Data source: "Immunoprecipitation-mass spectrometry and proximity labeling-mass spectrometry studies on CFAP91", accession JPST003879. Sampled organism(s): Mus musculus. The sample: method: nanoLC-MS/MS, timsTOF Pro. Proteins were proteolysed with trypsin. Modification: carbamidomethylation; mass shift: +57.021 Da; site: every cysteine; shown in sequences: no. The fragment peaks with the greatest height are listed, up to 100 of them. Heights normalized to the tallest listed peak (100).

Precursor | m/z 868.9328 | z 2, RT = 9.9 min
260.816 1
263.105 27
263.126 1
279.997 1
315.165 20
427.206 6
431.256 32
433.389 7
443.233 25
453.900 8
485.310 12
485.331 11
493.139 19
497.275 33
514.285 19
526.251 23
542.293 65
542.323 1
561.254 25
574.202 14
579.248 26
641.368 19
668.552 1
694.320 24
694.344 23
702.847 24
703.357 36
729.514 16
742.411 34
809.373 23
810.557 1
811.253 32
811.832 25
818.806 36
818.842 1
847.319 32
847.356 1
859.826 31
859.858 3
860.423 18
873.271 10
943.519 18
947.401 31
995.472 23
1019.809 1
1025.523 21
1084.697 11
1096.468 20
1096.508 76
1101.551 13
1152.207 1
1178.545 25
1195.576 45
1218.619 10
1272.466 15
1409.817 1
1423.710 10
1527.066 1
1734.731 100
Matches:
* SGAVQVVTWNEQYQK - 0.85
* anything else - 0.15
Modifications: none
Elemental formula: C77H117N21O25
Mass error: -1.1 ppm
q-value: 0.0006
Termini: one end was not made by the enzyme
Order not shown by the fragments: S1-V4, N10-K15
Assignments:
m/z 809.373: y6
m/z 995.472: y7
m/z 1096.508: y8
m/z 1195.576: y9
m/z 315.165: b4
m/z 443.233: b5
m/z 542.293: b6
m/z 641.368: b7
m/z 742.411: b8
m/z 1178.545: y9-NH3
m/z 702.847: y11-H2O 2+
m/z 1025.523: b10-NH3
m/z 860.423: precursor-NH3 2+